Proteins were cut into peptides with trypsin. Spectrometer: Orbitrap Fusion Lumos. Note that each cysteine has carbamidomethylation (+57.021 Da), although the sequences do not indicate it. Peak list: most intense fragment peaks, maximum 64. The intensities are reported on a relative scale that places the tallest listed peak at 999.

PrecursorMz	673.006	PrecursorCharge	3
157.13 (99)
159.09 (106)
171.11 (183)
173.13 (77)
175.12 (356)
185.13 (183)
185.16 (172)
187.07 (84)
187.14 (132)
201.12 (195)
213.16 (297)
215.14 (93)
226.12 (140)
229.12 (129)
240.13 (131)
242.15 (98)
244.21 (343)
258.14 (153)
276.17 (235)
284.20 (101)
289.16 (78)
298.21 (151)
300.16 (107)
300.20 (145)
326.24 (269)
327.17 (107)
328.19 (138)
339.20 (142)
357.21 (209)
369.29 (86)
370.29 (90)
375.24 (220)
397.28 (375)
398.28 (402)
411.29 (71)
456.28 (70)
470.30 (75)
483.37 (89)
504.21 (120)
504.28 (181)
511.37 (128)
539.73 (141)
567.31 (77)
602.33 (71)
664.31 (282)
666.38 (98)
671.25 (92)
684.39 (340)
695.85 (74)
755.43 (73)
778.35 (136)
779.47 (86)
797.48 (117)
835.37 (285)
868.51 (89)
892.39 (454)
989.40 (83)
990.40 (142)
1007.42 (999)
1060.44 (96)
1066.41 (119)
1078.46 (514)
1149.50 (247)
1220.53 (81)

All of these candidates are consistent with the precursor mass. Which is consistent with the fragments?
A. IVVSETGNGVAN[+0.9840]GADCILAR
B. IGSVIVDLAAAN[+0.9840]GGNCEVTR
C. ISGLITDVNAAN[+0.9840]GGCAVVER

Answer: B (IGSVIVDLAAAN[+0.9840]GGNCEVTR). A count of matched b and y ions gives 2 for A, 21 for B and 3 for C.

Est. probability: 0.99
Fragment assignments: 157.13 -> int(LA-CO), 171.11 -> b2, 173.13 -> int(VT-CO), 175.12 -> y1, 185.13 -> int(LA), 185.16 -> int(VI-CO), 187.07 -> int(AN[+0.9840]), 201.12 -> int(VT), 213.16 -> int(VI), 229.12 -> int(DL), 240.13 -> b3-H2O, 258.14 -> b3, 276.17 -> y2, 300.16 -> int(DLA), 328.19 -> int(IVD), 339.20 -> b4-H2O, 357.21 -> b4, 375.24 -> y3, 470.30 -> b5, 504.21 -> y9^2, 504.28 -> y4, 539.73 -> y10^2, 664.31 -> y5, 666.38 -> b7-H2O, 684.39 -> b7, 778.35 -> y6, 779.47 -> b8-H2O, 797.48 -> b8, 835.37 -> y7, 868.51 -> b9, 892.39 -> y8, 989.40 -> y9-H2O, 990.40 -> y9-NH3, 1007.42 -> y9, 1060.44 -> y10-H2O, 1078.46 -> y10, 1149.50 -> y11, 1220.53 -> y12